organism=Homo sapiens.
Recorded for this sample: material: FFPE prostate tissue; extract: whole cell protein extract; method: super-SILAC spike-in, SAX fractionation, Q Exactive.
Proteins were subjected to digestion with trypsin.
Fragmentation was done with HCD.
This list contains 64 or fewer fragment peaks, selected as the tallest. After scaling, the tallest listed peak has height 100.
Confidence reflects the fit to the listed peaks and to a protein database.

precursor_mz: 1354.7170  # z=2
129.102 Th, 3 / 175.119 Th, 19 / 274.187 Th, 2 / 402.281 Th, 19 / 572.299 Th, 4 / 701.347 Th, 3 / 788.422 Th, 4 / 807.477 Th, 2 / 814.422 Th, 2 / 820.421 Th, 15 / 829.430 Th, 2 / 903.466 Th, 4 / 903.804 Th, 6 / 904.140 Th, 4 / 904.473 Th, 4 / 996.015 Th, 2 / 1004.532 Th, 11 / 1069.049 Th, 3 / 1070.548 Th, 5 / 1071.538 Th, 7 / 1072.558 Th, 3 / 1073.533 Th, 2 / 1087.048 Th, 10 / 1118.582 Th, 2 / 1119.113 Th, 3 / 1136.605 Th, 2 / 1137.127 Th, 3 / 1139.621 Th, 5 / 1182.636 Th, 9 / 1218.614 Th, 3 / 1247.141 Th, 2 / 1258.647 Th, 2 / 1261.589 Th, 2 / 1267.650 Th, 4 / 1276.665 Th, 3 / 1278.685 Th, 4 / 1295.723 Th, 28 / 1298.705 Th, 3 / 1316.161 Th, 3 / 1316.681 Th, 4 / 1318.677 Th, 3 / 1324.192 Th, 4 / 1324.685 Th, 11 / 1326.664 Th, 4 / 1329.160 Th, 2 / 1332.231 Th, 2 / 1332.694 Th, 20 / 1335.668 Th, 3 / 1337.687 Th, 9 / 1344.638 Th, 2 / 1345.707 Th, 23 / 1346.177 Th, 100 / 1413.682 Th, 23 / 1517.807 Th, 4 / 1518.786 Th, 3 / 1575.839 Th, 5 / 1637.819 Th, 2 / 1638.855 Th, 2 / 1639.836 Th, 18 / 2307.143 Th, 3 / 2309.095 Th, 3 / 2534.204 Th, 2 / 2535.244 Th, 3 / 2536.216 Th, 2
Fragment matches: p-NH3++ at 1346.177 | y10 at 1295.723 | p-H2O++ at 1345.707 | b12 at 1413.682 | y1 at 175.119 | y3 at 402.281 | y16++ at 1004.532 | y19++ at 1182.636 | b9 at 1071.538 | y9 at 1139.621 | y7-NH3 at 904.473 | y10-NH3 at 1278.685 | b5 at 572.299 | b21++ at 1267.650 | b19 at 2307.143 | b6 at 701.347 | y17++ at 1069.049 | y6 at 807.477 | b21-H2O++ at 1258.647 | y18++ at 1118.582 | b7 at 814.422 | y2 at 274.187 | y16-NH3++ at 996.015 | y20++ at 1247.141
Top candidate: TNEKVELQELNDRFANYIEKVR
ID confidence: fairly high
Elemental formula: C118H190N34O39
Matched intensity: 61%
Cleavages seen: 13 of 21
From protein: Desmin (DES, P17661)
Neutral mass: 2707.419 Da
Stretches of unproven order: T1-N2, Q8-E9, L10-D12, F14-N16, Y17-E19